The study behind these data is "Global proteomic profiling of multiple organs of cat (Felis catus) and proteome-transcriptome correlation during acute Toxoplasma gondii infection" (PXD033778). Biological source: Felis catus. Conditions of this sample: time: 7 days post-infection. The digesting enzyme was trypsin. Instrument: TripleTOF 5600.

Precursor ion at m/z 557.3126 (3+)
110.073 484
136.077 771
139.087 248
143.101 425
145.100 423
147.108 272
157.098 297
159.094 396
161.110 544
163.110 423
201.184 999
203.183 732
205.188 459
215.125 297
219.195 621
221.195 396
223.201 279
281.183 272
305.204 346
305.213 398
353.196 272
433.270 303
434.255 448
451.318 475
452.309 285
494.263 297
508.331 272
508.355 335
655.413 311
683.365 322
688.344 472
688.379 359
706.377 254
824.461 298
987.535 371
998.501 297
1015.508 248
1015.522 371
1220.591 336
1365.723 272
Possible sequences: {"(+304.21)-ERDFYFGK(+304.21)": "probable"}
PTMs: an iTRAQ 8-plex tag on the N-terminus and an iTRAQ 8-plex tag on K8
Calculated monoisotopic mass: 1668.9085 Da
Precursor mass error: +4.5 ppm
Share of listed intensity explained: 25%
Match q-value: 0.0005
Residues whose order the peaks leave open: R2-D3, F4-Y5
Peak identities: y1+ = 451.32 | y2+ = 508.33 | y3+ = 655.41 | b1+ = 434.26 | b3++ = 353.20 | b5+ = 1015.51 | b3-NH3+ = 688.34 | b5-NH3+ = 998.50 | imm. Y = 136.08 | cleaved tag = 305.21